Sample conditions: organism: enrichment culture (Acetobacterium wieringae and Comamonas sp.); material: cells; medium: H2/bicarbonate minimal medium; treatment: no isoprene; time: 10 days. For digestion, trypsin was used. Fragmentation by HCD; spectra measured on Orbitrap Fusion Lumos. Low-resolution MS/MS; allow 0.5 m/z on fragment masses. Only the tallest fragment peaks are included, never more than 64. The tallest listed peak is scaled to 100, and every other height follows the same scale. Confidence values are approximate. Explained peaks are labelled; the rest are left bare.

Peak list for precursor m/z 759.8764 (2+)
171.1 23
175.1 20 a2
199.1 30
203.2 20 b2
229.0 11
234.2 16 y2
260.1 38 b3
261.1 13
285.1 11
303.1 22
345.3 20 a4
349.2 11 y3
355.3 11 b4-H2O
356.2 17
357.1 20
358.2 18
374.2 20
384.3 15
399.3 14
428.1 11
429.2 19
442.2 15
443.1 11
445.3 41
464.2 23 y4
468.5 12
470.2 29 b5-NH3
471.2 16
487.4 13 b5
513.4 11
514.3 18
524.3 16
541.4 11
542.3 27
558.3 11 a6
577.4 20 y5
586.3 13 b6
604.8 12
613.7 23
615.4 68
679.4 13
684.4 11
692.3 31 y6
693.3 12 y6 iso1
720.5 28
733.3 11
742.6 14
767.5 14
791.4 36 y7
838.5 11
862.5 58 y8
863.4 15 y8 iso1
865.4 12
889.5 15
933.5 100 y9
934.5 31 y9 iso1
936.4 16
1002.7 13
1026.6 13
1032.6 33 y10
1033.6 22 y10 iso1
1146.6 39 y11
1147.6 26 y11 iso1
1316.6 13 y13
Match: AMGLNVAAVDIDDSK, probability 99%
Elemental formula: C63H107N17O24S
Monoisotopic mass: 1517.7396 Da
Error: -0.9 ppm
Matched intensity: 49%